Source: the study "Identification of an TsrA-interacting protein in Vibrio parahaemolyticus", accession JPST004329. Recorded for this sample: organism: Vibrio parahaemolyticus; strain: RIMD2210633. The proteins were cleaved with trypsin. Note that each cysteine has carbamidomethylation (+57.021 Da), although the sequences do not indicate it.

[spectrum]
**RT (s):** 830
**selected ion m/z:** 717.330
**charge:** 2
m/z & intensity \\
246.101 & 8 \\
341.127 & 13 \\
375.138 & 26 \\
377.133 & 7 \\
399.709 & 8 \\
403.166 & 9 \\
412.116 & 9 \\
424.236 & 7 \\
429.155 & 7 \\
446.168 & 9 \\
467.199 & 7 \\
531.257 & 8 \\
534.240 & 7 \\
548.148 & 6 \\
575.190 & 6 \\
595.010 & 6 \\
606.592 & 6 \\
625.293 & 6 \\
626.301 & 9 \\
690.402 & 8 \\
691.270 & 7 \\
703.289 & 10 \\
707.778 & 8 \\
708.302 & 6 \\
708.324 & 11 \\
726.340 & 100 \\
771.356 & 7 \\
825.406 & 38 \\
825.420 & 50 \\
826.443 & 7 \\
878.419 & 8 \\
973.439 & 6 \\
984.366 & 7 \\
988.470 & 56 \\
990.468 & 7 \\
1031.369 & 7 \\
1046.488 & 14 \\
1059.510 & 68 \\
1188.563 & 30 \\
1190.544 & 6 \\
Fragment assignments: 625.293 y5; 726.340 y6; 825.406 y7; 988.470 y8; 1059.510 y9; 1188.563 y10; 375.138 b3; 446.168 b4; 708.302 b6; 691.270 b6-NH3; 708.324 precursor-H2O 2+
ID: NMEAYVTSDTFR, probability 0.99
Mods: none
Formula: C61H92N16O22S
Intensity explained: 57%
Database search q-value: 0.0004
Neutral mass: 1432.645 Da
Residues whose order the peaks leave open: N1-M2, S8-R12